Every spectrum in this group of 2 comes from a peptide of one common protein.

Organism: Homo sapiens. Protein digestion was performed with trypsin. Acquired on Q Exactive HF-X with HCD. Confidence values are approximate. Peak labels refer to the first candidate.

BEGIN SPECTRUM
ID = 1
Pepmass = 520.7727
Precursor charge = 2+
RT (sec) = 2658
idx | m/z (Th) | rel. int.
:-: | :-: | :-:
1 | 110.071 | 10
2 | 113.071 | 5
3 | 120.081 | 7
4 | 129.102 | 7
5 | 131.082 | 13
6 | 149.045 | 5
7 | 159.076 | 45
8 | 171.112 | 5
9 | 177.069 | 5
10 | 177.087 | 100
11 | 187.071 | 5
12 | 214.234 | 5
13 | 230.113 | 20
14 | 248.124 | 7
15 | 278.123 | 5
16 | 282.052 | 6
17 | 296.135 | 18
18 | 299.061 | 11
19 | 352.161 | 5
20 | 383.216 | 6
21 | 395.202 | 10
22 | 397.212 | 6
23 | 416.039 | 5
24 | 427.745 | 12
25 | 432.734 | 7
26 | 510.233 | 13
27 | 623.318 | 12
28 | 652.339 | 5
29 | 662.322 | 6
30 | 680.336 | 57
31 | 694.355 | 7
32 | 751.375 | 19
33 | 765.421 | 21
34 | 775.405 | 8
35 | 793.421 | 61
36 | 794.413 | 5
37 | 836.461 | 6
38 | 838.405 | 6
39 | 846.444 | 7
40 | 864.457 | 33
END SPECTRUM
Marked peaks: y2 +SA at 177.087 | y3 +A at 248.124 | b2 +GT at 159.076 | b3 +H at 296.135 | b4 +V at 395.202 | b5 +D at 510.233 | b6 +L at 623.318 | b7 +G at 680.336 | b8 +L at 793.421 | b8^2 at 397.212 | b9 +A at 864.457 | b9^2 at 432.734 | y3-H2O at 230.113 | b3-H2O at 278.123 | b7-H2O at 662.322 | b8-H2O at 775.405 | b9-H2O at 846.444 | a2 at 131.082 | a7 at 652.339 | a8 at 765.421 | a9 at 836.461 | internal-LG at 171.112 | internal-HVD at 352.161 | immonium H at 110.071
Ranking:
  GTHVDLGLASA [near certain, 99%]

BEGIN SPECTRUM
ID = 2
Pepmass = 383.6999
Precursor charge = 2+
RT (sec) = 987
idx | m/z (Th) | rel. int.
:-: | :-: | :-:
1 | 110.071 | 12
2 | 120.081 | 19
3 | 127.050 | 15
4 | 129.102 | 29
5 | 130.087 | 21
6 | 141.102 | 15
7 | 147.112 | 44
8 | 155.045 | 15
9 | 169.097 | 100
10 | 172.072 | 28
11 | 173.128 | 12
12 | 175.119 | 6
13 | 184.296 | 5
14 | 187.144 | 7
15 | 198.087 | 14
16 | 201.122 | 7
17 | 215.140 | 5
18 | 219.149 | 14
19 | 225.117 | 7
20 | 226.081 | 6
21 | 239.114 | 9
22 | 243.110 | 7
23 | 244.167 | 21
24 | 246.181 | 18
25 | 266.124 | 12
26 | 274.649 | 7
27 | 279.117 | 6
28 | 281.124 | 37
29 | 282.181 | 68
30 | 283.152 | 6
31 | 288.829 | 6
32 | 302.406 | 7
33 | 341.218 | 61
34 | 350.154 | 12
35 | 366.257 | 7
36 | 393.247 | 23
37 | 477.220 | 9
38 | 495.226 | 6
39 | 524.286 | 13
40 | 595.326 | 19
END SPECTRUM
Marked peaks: y1 +K at 147.112 | y2 +V at 246.181 | y3 +F at 393.247 | y4 +M at 524.286 | y5 +A at 595.326 | b2 +GN at 172.072 | b3 +A at 243.110 | y1-H2O at 129.102 | y1-NH3 at 130.087 | b2-NH3 at 155.045 | b3-NH3 at 226.081 | internal-AMF at 350.154 | immonium F at 120.081
Ranking:
  GNAMFVK [near certain, 99%]

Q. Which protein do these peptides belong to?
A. Alpha-1-antichymotrypsin (SERPINA3, P01011).

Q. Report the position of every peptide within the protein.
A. GTHVDLGLASA (42-52), GNAMFVK (138-144).

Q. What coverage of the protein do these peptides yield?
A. Of the 423 residues in the protein, the peptides cover 18, or 4%.